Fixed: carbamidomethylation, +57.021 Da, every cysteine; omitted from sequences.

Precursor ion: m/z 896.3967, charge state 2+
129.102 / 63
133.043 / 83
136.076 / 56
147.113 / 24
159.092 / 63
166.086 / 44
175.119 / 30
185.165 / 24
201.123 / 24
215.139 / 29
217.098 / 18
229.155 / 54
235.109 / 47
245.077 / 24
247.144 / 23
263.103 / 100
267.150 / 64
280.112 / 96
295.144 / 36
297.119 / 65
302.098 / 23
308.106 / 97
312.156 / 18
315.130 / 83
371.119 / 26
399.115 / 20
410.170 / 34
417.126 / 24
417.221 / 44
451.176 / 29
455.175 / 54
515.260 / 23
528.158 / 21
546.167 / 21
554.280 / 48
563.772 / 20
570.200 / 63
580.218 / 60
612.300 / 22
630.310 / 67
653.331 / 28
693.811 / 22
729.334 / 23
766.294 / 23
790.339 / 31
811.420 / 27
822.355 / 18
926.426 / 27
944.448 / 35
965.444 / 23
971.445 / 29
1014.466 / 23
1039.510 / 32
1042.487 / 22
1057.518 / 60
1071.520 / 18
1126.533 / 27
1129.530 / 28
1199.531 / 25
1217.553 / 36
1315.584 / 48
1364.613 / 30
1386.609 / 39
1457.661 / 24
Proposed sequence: EGQIKDGDTICFFDF - probable, 90%
PTMs: only the fixed ones; Calculated monoisotopic mass: 1790.7822 Da; Precursor mass error: -1.8 ppm; Share of listed intensity explained: 31%; Cleavages seen: 5 of 14; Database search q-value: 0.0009; Residues whose order the peaks leave open: E1-Q3, I4-I10, F13-D14
Explained peaks: 133.043 C(cam) immonium; 166.086 y1; 263.103 y2-H2O; 297.119 b3-H2O; 315.130 b3; 410.170 y3-H2O; 455.175 int. CFF; 570.200 int. CFFD; 653.331 b6-H2O; 926.426 b9-H2O; 1039.510 b10-H2O; 1057.518 b10; 1199.531 b11-H2O; 1217.553 b11; 1364.613 b12

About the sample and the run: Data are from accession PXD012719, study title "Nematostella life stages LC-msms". In terms of species, the sample is from Nematostella vectensis. Protease used: trypsin. Acquisition details: instrument Q Exactive, fragmentation HCD.